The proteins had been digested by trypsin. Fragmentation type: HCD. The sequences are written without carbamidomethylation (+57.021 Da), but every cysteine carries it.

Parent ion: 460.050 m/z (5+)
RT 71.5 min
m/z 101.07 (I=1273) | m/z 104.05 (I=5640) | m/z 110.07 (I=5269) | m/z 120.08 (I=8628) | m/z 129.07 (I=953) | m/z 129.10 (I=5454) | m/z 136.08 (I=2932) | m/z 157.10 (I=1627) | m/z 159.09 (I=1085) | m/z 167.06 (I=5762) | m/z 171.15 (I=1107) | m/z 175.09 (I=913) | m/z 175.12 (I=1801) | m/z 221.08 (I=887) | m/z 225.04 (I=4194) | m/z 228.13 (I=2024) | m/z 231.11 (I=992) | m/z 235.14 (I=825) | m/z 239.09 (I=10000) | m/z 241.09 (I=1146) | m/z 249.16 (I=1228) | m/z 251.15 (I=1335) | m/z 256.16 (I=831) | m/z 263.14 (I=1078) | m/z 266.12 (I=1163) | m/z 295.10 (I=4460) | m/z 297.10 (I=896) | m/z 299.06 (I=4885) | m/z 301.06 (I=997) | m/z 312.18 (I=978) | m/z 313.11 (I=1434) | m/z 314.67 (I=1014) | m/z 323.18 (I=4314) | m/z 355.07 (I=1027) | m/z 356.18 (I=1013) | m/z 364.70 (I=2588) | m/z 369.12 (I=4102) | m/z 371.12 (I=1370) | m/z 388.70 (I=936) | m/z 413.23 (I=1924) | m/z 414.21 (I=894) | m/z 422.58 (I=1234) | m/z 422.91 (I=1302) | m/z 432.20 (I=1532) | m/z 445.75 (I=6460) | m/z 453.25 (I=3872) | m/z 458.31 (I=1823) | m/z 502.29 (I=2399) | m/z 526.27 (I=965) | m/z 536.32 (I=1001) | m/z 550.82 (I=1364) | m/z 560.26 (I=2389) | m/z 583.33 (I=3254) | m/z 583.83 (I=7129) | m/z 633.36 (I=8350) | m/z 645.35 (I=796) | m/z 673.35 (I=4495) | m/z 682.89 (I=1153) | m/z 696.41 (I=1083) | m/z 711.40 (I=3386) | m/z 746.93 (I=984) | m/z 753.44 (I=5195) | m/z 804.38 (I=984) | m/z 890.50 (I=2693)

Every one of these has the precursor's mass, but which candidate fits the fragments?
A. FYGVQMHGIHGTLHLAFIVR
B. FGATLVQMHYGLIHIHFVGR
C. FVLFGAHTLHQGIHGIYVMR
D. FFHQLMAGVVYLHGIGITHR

Selected: D, FFHQLMAGVVYLHGIGITHR. b and y ions matched to peaks: 2 for A, 1 for B, 1 for C and 18 for D.

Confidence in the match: 99%
Assigned peaks: 175.12 = y1, 312.18 = y2, 583.33 = y5, 696.41 = y6, 753.44 = y7, 890.50 = y8, 445.75 = y8(2+), 502.29 = y9(2+), 583.83 = y10(2+), 633.36 = y11(2+), 422.58 = y11(3+), 682.89 = y12(2+), 711.40 = y13(2+), 746.93 = y14(2+), 432.20 = b3, 560.26 = b4, 673.35 = b5, 804.38 = b6, 645.35 = a5, 129.07 = AG internal, 129.10 = GV-28 internal, 157.10 = GV internal, 228.13 = AGV internal, 235.14 = VY-28 internal, 251.15 = LH internal, 256.16 = GVV internal, 263.14 = VY internal, 266.12 = HQ internal, 414.21 = YLH internal, 526.27 = FHQL internal, 101.07 = imm. Q, 104.05 = imm. M, 110.07 = imm. H, 120.08 = imm. F, 136.08 = imm. Y, 422.91 = y11(3+) M+1